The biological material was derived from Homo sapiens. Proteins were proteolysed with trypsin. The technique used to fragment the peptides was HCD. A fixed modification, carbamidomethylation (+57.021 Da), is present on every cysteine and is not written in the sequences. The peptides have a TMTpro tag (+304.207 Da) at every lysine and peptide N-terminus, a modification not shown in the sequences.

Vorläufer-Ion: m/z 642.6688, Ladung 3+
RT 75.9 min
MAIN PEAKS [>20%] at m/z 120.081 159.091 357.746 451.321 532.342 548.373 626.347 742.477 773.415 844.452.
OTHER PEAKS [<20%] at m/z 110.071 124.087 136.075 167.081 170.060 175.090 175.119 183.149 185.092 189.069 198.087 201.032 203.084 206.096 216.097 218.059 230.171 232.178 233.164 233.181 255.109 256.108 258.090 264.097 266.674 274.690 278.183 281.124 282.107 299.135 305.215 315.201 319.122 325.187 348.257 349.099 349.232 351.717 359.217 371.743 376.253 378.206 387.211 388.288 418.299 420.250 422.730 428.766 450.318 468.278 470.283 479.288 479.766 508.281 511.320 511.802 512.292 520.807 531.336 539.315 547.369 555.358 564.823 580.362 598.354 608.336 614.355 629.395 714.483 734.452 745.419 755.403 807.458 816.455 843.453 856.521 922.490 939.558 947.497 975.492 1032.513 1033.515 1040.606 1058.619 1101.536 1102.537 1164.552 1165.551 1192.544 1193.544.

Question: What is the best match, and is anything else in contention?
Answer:
* AYSFAMGCWPK [near certain, 99%]

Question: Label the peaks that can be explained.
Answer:
ion	m/z
immonium F	120.081
immonium Y	136.075
immonium W	159.091
int AM-CO	175.090
int MG	189.069
int AM	203.084
int GC	218.059
y2++	274.690
whole tag	305.215
a1	348.257
int MGC	349.099
y3-NH3++	359.217
b1	376.253
y1	451.321
a2	511.320
b2	539.315
y2	548.373
a3	598.354
b3-H2O	608.336
b3	626.347
y3	734.452
a4	745.419
b4-H2O	755.403
b4	773.415
a5	816.455
b5	844.452
a6	947.497
b6	975.492
b7	1032.513
b7 13C	1033.515
a8	1164.552
a8 13C	1165.551
b8	1192.544